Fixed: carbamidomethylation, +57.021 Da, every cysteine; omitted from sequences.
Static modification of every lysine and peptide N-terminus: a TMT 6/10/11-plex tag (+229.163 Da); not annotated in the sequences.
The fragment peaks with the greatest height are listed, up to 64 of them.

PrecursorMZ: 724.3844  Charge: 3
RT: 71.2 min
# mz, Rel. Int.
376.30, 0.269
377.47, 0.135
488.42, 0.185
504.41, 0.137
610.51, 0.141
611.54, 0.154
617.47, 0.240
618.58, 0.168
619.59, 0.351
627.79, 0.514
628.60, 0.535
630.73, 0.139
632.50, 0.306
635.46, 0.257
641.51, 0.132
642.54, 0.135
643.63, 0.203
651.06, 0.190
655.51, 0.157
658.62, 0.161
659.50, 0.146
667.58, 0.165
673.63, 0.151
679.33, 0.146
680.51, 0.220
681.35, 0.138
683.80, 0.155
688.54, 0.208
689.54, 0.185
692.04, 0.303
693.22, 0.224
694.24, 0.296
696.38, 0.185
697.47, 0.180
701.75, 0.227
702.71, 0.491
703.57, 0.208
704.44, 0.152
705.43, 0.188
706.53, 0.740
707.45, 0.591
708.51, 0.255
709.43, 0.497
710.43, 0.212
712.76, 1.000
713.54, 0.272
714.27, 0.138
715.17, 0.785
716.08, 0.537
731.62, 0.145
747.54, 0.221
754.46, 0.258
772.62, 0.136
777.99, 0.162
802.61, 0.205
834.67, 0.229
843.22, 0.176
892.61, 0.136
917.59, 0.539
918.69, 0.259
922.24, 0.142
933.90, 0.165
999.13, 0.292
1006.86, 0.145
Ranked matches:
1) VGVFVADGSNNQHESLLR (0.99)
Mods: only the fixed ones | Elemental formula: C91[13C]4H152N27[15N]O30 | Monoisotopic mass: 2170.1334 Da | Backbone bonds with an ion: 9 of 17 | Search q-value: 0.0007 | Neutral mass: 2170.131 Da
Interpreted peaks: 488.42 -> y4, 617.47 -> y5, 627.79 -> y11 2+, 632.50 -> b4, 709.43 -> b12 2+, 731.62 -> b5, 754.46 -> y6, 777.99 -> b13 2+, 802.61 -> b6, 917.59 -> b7, 918.69 -> b7 isotope, 922.24 -> y17 2+, 999.13 -> b17 2+

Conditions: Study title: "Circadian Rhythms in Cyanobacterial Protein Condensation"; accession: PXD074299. Sampled organism(s): Synechococcus elongatus PCC 7942 = FACHB-805. The sample: strain: PCC 7942; time: dawn; extract: soluble supernatant fraction. Protease used: trypsin. Setup: Orbitrap Fusion Lumos, CID. Fragments were measured at unit resolution, so match them within 0.5 m/z.